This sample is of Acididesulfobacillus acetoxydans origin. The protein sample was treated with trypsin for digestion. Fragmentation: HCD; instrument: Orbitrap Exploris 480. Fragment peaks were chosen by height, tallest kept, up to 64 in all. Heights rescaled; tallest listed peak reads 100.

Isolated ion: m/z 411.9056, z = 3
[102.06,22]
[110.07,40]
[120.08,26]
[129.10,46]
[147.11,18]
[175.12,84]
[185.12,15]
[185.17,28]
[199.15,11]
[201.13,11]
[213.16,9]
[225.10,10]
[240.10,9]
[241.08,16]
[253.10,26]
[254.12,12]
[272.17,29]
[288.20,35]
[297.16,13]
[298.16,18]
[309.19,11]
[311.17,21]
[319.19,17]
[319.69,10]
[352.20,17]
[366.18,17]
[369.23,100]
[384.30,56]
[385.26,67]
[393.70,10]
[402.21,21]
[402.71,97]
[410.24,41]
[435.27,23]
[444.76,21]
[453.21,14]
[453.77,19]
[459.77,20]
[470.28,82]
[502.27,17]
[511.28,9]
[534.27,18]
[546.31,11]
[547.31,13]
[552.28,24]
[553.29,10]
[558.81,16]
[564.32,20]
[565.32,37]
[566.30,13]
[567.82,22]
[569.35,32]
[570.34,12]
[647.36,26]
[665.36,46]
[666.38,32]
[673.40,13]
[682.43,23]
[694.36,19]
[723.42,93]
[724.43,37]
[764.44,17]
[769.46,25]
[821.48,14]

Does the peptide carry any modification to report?
Nope.

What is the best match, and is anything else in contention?
VLDHSLVTPPR [confident]

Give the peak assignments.
- immonium H, 110.07
- y1, 175.12
- y3^2+, 185.12
- a2, 185.17
- b2, 213.16
- y2, 272.17
- y3-NH3, 352.20
- int LDH, 366.18
- y3, 369.23
- y8-H2O^2+, 444.76
- int LDHS, 453.21
- y8^2+, 453.77
- y4, 470.28
- y9-H2O^2+, 502.27
- y9^2+, 511.28
- b5-H2O, 534.27
- b5, 552.28
- y10-H2O^2+, 558.81
- y10^2+, 567.82
- b6-H2O, 647.36
- b6, 665.36
- y6, 682.43
- b7, 764.44
- y7, 769.46

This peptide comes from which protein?
Peptidase M42, domain 2 (DEACI_2553, A0A8S0VXG9), residues 254 to 264.

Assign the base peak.
The peak at m/z 369.23 is y3: the last 3 residues (PPR), charge 1+.

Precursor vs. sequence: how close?
The m/z calculates to 411.9032, so the error is +5.9 ppm.

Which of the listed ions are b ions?
b2, b5, b6 and b7.